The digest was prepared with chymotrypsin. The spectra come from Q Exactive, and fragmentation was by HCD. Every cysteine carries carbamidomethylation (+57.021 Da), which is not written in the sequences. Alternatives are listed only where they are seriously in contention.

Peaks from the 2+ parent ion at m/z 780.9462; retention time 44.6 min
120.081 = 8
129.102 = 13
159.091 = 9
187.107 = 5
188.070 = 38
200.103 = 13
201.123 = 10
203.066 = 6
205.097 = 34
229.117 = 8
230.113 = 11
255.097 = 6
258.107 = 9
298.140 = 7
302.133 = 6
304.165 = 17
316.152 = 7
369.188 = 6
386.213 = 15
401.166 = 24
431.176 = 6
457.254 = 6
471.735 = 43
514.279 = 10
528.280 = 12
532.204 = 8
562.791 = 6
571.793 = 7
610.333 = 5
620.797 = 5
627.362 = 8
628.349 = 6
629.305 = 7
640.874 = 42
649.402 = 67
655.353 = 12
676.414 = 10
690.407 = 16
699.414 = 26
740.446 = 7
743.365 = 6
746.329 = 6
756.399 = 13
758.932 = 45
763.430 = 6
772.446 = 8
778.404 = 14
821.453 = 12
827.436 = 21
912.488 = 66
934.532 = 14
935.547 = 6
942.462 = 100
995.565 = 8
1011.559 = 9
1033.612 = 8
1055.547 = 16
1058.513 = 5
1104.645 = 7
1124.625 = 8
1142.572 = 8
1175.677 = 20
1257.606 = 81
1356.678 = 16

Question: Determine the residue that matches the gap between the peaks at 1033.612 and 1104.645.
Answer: Observed difference: 71.033. Matching residue: alanine (A). Residue mass: 71.037.

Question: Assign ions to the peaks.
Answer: y5 (649.402), y7 +GD (821.453), y8 +I (934.532), y9 +V (1033.612), y10 +A (1104.645), y11 +A (1175.677), b2 +TQ (230.113), b3 +R (386.213), b4 +A (457.254), b5 +A (528.280), b6 +V (627.362), b7 +I (740.446), b9 +GD (912.488), b10 +V (1011.559), b11 +I (1124.625), b12²⁺ +R (640.874), b13²⁺ +V (690.407), b3-NH3 (369.188), b6-NH3 (610.333), p-NH3²⁺ (772.446)

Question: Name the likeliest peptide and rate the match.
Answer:
  TQRAAVIGDVIRVY [0.99]

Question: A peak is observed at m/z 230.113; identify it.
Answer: m/z: 230.113 | Ion: b2 | Description: the first 2 residues (TQ), charge 1+

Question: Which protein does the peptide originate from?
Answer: Nucleolar RNA helicase 2 (DDX21, Q9NR30), residues 421 to 434.

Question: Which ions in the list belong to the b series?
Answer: b2, b3, b4, b5, b6, b7, b9, b10, b11, b12 and b13.

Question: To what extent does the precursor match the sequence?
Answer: Error -0.3 ppm vs. calculated m/z 780.9465.